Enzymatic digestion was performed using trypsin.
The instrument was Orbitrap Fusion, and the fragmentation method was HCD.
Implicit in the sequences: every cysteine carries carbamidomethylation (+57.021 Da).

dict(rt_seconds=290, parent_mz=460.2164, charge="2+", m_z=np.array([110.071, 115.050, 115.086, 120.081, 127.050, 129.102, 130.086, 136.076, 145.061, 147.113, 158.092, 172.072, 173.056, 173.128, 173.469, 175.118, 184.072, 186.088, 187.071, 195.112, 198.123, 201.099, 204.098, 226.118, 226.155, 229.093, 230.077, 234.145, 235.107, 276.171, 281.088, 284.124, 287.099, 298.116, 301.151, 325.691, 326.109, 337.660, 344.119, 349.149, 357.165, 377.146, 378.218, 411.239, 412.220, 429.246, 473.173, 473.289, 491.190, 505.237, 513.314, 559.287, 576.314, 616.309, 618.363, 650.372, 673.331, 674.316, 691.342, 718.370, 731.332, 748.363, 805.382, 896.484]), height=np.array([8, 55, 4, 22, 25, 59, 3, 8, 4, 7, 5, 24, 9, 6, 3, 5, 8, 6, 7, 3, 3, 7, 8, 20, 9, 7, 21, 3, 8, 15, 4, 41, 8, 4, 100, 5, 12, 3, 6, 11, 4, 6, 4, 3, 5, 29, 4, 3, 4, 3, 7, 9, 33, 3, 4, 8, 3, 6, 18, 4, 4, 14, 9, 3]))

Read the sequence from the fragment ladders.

The 2+ precursor at m/z 460.2164 corresponds to a neutral mass of 918.418 Da.

The y series goes from the C-terminus, and its starting value is water plus a proton (19.018):
y2 204.098: +185.080 = a gap consistent with A + N, or G + Q
y3 301.151: +97.053 = P
y4 429.246: +128.095 = K
y5 576.314: +147.068 = F
y6 691.342: +115.028 = D
y7 748.363: +57.021 = G
y8 805.382: +57.019 = G
Intact peptide (MH+) less the final y ion: 114.04 = possibly N, or G + G

The b series is read from the N-terminus and starts from a proton (1.007):
b(n) 115.050: +114.043 = possibly N, or G + G
b(n) 172.072: +57.022 = G
b(n) 229.093: +57.021 = G
b(n) 344.119: +115.026 = D
b(n) 491.190: +147.071 = F

These singly charged ions give only part of the sequence: [114.043 Da]GGDFKP[185.080 Da].

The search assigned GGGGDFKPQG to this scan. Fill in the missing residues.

GG accounts for the 114.043 gap (calc. 114.043).
QG accounts for the 185.080 gap (calc. 185.080).
Calculated mass 918.420 Da; observed 918.418 Da.

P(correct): 0.99
Ion assignments:
y3: 301.151
b2: 115.050
y3-NH3: 284.124
y5: 576.314
y4: 429.246
b3: 172.072
imm. F: 120.081
int. GGD: 230.077
int. PQ: 226.118
y6: 691.342
int. FK: 276.171
y7: 748.363
b5-H2O: 326.109
y5-NH3: 559.287
int. GD: 173.056
y8: 805.382
int. KP: 226.155
int. GGGD: 287.099
y2: 204.098
a4: 201.099
b4: 229.093
y2-NH3: 187.071
y6-NH3: 674.316
b5: 344.119
int. GGDF: 377.146
y2-H2O: 186.088
y4-NH3: 412.220
b6: 491.190
y7-NH3: 731.332
b6-H2O: 473.173
int. GD-CO: 145.061
y6-NH3++: 337.660
int. PQ-CO: 198.123
y6-H2O: 673.331